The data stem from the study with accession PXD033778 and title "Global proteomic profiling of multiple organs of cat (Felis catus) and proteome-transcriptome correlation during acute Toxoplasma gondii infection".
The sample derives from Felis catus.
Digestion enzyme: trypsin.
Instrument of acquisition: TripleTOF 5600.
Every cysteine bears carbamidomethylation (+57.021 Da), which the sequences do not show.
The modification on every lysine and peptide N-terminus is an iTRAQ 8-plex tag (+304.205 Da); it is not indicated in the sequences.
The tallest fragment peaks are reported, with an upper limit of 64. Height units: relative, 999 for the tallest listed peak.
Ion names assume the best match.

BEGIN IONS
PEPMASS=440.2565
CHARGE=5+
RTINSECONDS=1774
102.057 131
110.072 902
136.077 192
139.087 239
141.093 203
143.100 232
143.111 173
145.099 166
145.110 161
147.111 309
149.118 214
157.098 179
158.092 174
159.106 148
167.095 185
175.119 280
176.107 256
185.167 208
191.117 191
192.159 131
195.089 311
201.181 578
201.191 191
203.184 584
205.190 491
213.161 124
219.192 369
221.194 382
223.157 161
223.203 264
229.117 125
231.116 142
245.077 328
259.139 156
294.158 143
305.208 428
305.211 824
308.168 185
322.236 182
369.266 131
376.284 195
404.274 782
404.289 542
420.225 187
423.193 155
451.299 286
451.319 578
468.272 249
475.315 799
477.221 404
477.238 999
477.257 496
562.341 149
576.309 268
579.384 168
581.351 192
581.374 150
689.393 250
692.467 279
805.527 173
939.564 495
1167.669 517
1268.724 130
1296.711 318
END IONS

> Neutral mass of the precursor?
Applying (m/z − 1.00728) × 5 yields 2196.246 Da.

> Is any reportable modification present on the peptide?
Modifications to report: none.

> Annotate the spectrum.
175.119 = y1+, 420.225 = y4+, 477.238 = y5+, 576.309 = y6+, 689.393 = y7+, 369.266 = b1++, 939.564 = b3+, 1167.669 = b5+, 1296.711 = b6+, 158.092 = y1-NH3+, 259.139 = y2-NH3+, 1268.724 = a6+, 305.211 = whole tag

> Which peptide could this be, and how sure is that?
KSDIDEIVLVGGSTR
Match probability: 99%

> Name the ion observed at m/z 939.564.
The ion at m/z 939.564 is b3+, corresponding to the first 3 residues (KSD), charge 1+.

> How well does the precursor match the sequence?
The m/z should be 440.2588 in theory, so the error is -5.2 ppm.

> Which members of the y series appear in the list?
y1, y4, y5, y6 and y7.

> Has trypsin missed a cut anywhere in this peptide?
1 missed, following K1.